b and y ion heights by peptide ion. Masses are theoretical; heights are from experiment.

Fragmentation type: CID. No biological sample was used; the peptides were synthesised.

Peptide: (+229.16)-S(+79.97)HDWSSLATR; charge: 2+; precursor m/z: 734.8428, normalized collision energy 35
276.17,1 (y2) / 317.68,4 (y6²⁺) / 347.20,5 (y3) / 397.17,12 (b1) / 460.29,5 (y4) / 468.23,2 (y8²⁺) / 505.20,4 (b6²⁺) / 534.23,3 (b2) / 536.76,1 (y9²⁺) / 547.32,15 (y5) /
561.74,43 (b7²⁺) / 597.26,3 (b8²⁺) / 634.35,16 (y6) / 647.79,6 (b9²⁺) / 649.25,46 (b3) / 820.43,100 (y7) / 835.33,6 (b4) / 922.37,3 (b5) / 935.46,11 (y8) / 1072.52,32 (y9) /
1193.52,5 (b8) / 1294.57,5 (b9)

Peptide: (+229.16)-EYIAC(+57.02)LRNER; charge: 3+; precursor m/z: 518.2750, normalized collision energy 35
175.12,16 (y1) / 304.16,4 (y2) / 344.20,6 (y5²⁺) / 359.21,12 (b1) / 418.20,8 (y3) / 424.21,1 (y6²⁺) / 459.73,3 (y7²⁺) / 522.28,16 (b2) / 568.31,30 (b7²⁺) / 597.81,22 (y9²⁺) /
625.33,12 (b8²⁺) / 635.36,25 (b3) / 689.85,100 (b9²⁺) / 706.40,18 (b4) / 866.43,6 (b5) / 979.51,2 (b6)

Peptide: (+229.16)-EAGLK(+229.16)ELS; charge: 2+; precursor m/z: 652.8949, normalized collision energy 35
359.21,18 (b1) / 430.25,7 (b2) / 479.31,13 (b5²⁺) / 487.27,6 (b3) / 543.83,51 (b6²⁺) / 600.36,100 (b4) / 705.43,6 (y4) / 818.52,3 (y5) / 875.54,11 (y6) / 946.58,17 (y7)

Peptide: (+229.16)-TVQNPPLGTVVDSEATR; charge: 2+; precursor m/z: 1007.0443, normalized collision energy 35
331.22,8 (b1) / 347.20,5 (y3) / 430.29,16 (b2) / 476.25,1 (y4) / 558.34,30 (b3) / 563.28,61 (y5) / 671.35,13 (y13²⁺) / 672.39,81 (b4) / 678.31,11 (y6) / 769.44,10 (b5) /
777.37,8 (y7) / 792.40,2 (y15²⁺) / 866.49,1 (b6) / 876.44,7 (y8) / 977.49,9 (y9) / 979.58,18 (b7) / 1034.51,15 (y10) / 1036.60,5 (b8) / 1137.65,5 (b9) / 1147.60,5 (y11) /
1236.71,5 (b10) / 1244.65,20 (y12) / 1335.78,13 (b11) / 1341.70,100 (y13) / 1450.81,40 (b12) / 1455.74,18 (y14) / 1583.80,6 (y15) / 1666.88,4 (b14) / 1682.87,7 (y16) / 1737.92,1 (b15) /
1838.97,3 (b16)

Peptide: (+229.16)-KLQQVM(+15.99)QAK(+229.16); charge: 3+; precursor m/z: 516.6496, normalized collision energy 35
288.19,3 (y3²⁺) / 300.21,5 (b3²⁺) / 358.27,4 (b1) / 361.71,32 (y4²⁺) / 364.24,19 (b4²⁺) / 376.28,71 (y1) / 411.24,22 (y5²⁺) / 413.77,48 (b5²⁺) / 447.31,41 (y2) / 471.35,18 (b2) /
475.27,25 (y6²⁺) / 487.29,67 (b6²⁺) / 539.30,5 (y7²⁺) / 551.32,46 (b7²⁺) / 575.37,34 (y3) / 586.84,100 (b8²⁺) / 599.41,15 (b3) / 722.41,44 (y4) / 727.47,19 (b4) / 821.48,6 (y5) /
826.53,18 (b5) / 949.53,1 (y6) / 973.57,3 (b6)

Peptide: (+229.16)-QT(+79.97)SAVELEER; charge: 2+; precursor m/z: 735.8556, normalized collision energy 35
304.16,17 (y2) / 338.17,1 (y5²⁺) / 358.23,6 (b1) / 387.70,1 (y6²⁺) / 423.22,1 (y7²⁺) / 433.20,7 (y3) / 466.74,3 (y8²⁺) / 539.24,15 (b2) / 546.29,21 (y4) / 557.24,6 (y9²⁺) /
626.27,4 (b3) / 675.33,17 (y5) / 697.31,33 (b4) / 774.40,10 (y6) / 796.38,12 (b5) / 845.44,13 (y7) / 925.42,15 (b6) / 932.47,100 (y8) / 1038.51,8 (b7) / 1113.48,3 (y9) /
1167.55,12 (b8) / 1296.59,8 (b9)

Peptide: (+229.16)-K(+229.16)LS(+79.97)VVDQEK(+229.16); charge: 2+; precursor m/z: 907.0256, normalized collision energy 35
376.28,27 (y1) / 473.77,4 (y6²⁺) / 505.32,6 (y2) / 557.27,2 (y7²⁺) / 587.43,13 (b1) / 633.38,84 (y3) / 654.87,6 (b7²⁺) / 700.51,9 (b2) / 719.39,9 (b8²⁺) / 748.40,16 (y4) /
847.47,21 (y5) / 867.51,100 (b3) / 946.54,16 (y6) / 966.58,1 (b4) / 1065.65,9 (b5) / 1113.54,5 (y7) / 1180.67,48 (b6) / 1226.62,5 (y8) / 1308.73,3 (b7) / 1437.78,4 (b8)

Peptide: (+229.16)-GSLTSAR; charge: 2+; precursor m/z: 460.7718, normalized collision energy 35
175.12,97 (y1) / 246.16,13 (y2) / 274.16,5 (y5²⁺) / 287.19,21 (b1) / 317.68,10 (y6²⁺) / 333.19,27 (y3) / 374.22,38 (b2) / 434.24,57 (y4) / 487.31,48 (b3) / 547.32,25 (y5) /
588.36,68 (b4) / 634.35,22 (y6) / 675.39,86 (b5) / 746.42,100 (b6)

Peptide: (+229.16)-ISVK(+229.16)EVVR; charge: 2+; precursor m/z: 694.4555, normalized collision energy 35
274.19,5 (y2) / 343.25,28 (b1) / 373.26,42 (y3) / 430.29,15 (b2) / 443.81,8 (b4²⁺) / 479.82,6 (y6²⁺) / 502.30,5 (y4) / 508.33,44 (b5²⁺) / 523.33,25 (y7²⁺) / 529.35,18 (b3) /
557.87,55 (b6²⁺) / 607.40,67 (b7²⁺) / 859.56,23 (y5) / 886.61,10 (b4) / 958.62,18 (y6) / 1015.66,51 (b5) / 1045.66,100 (y7) / 1114.72,31 (b6) / 1213.79,75 (b7)